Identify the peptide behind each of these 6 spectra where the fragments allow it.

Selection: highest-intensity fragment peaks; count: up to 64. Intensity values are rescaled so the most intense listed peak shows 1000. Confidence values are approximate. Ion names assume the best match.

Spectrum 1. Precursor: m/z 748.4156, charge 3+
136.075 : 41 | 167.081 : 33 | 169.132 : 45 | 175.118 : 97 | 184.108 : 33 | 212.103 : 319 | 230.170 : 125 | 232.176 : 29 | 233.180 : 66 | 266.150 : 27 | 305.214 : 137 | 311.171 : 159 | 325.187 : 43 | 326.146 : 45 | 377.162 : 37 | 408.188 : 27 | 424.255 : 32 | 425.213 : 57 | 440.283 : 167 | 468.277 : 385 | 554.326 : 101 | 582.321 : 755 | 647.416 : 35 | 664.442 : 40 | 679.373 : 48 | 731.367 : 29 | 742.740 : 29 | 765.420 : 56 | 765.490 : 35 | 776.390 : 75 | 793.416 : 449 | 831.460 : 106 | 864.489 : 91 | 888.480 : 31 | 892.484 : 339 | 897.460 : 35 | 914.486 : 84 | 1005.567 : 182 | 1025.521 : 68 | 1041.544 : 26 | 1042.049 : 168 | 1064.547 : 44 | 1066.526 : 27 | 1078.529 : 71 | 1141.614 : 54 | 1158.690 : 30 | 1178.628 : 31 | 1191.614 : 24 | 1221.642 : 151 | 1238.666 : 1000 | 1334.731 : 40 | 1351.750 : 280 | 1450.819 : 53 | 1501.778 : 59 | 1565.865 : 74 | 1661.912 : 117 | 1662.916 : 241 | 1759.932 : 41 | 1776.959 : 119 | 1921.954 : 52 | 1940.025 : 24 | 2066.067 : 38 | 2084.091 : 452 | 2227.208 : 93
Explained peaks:
m/z 175.118: y1 +R
m/z 664.442: y3 +GK[+304.2071]
m/z 765.490: y4 +T
m/z 914.486: y5 +C[+45.9877]
m/z 1141.614: y7 +VQ
m/z 1238.666: y8 +P
m/z 1351.750: y9 +L
m/z 1450.819: y10 +V
m/z 1661.912: y12 +PN
m/z 831.460: y12^2+
m/z 888.480: y13^2+ +N
m/z 468.277: b1 +[+304.2071]-Y
m/z 582.321: b2 +N
m/z 679.373: b3 +P
m/z 793.416: b4 +N
m/z 892.484: b5 +V
m/z 1005.567: b6 +L
m/z 647.416: y3-NH3
m/z 897.460: y5-NH3
m/z 1025.521: y6-NH3
m/z 1221.642: y8-NH3
m/z 1334.731: y9-NH3
m/z 776.390: b4-NH3
m/z 440.283: a1
m/z 554.326: a2
m/z 765.420: a4
m/z 864.489: a5
m/z 742.740: prec-NH3^3+
m/z 184.108: int NP-CO
m/z 212.103: int NP
m/z 311.171: int PNV
m/z 325.187: int PVQ
m/z 326.146: int NPN
m/z 424.255: int PNVL
m/z 425.213: int NPNV
m/z 136.075: imm Y
m/z 305.214: tag ion
Possible sequences:
1. [+304.2071]-YNPNVLPVQC[+45.9877]TGK[+304.2071]R, probability 90%
Protein: Sodium/potassium-transporting ATPase subunit beta-1 (Atp1b1, P14094); Organism: Mus musculus; Precursor neutral mass: 2242.225 Da

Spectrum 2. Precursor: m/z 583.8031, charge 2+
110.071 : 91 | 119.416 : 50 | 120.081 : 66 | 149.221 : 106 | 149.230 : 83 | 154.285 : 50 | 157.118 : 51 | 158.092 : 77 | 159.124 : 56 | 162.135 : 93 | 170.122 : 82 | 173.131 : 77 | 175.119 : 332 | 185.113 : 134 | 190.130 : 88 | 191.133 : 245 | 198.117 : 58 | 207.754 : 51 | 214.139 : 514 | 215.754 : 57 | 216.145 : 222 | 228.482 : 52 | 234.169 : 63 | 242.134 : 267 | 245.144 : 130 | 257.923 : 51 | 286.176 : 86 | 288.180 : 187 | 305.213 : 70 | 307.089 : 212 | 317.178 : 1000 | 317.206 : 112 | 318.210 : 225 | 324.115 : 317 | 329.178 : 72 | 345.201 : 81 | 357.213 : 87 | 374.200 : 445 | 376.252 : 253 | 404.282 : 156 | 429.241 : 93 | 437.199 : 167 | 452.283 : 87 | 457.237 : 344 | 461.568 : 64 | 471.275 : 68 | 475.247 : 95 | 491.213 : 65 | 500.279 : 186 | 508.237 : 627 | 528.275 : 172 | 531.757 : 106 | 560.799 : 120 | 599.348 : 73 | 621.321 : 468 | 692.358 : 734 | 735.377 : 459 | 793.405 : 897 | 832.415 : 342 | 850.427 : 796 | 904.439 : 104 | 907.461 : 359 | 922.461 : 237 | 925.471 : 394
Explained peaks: none
Possible sequences: no peptide assigned
Precursor neutral mass: 1165.592 Da

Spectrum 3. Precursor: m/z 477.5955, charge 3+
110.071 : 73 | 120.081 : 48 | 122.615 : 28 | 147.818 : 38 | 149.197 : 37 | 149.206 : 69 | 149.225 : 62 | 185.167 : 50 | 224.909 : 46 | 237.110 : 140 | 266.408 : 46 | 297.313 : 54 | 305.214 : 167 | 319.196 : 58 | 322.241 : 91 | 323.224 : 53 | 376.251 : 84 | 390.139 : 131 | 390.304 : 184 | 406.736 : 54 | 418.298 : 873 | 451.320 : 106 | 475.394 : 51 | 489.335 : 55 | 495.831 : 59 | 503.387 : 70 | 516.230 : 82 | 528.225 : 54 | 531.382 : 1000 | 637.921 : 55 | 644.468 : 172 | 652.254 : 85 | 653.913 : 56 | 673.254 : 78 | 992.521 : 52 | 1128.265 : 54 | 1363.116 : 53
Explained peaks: none
Possible sequences: unassigned
Precursor neutral mass: 1429.765 Da

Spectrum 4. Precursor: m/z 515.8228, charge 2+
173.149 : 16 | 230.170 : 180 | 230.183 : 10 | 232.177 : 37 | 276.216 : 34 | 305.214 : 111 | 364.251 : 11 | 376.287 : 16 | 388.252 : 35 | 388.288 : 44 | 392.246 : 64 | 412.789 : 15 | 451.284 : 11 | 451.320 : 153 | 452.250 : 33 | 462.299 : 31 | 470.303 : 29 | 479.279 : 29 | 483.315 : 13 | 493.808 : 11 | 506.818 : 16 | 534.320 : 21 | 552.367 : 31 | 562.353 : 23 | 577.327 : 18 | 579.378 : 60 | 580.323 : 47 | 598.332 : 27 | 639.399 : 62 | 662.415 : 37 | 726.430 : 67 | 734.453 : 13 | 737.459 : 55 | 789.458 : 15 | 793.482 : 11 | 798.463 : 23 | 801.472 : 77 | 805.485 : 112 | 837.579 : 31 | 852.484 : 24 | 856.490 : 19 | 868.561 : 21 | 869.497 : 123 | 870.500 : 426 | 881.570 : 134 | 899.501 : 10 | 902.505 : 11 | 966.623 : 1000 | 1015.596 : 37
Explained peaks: none
Possible sequences: none found
Precursor neutral mass: 1029.631 Da

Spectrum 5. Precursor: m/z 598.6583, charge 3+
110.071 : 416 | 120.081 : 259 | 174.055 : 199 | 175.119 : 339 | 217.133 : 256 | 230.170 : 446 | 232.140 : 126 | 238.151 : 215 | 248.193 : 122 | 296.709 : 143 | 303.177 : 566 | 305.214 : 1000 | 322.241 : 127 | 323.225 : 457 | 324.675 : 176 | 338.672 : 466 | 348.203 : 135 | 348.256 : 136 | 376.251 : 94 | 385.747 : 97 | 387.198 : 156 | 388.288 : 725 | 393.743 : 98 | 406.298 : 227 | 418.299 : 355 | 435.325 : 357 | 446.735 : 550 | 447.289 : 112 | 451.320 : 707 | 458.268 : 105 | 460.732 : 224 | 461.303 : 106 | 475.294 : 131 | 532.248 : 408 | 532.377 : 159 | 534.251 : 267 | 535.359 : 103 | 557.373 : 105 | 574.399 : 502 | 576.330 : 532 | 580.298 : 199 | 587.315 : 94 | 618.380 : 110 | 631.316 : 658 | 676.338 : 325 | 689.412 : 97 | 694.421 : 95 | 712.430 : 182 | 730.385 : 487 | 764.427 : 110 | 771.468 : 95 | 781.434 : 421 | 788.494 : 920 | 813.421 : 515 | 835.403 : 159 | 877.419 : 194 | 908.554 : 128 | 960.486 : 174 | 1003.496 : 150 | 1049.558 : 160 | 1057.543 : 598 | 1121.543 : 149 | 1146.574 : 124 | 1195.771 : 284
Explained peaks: none
Possible sequences: none found
Precursor neutral mass: 1792.953 Da

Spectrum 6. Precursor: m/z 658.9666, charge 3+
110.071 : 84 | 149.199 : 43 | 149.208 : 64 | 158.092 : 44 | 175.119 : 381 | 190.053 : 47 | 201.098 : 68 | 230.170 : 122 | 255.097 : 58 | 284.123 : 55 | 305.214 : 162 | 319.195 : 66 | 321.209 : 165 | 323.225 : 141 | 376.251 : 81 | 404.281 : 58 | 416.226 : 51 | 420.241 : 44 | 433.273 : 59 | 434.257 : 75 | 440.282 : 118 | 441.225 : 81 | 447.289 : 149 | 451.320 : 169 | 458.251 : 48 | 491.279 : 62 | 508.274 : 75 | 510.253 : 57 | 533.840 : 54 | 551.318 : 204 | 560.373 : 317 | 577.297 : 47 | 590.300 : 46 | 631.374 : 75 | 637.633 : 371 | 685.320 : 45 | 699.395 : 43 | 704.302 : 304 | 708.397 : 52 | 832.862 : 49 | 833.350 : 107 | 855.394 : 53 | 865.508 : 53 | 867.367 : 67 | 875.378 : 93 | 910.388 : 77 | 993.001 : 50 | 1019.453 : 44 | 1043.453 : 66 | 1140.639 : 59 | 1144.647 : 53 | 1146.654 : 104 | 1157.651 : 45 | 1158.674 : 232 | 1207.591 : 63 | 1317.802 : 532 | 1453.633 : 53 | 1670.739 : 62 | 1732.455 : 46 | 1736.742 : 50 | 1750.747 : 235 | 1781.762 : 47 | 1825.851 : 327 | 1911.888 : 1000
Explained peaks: none
Possible sequences: not identified
Precursor neutral mass: 1973.878 Da

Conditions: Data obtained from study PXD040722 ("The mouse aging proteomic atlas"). Sampled organism(s): Mus musculus. Proteolysis was carried out with trypsin. Acquired on Orbitrap Fusion Lumos.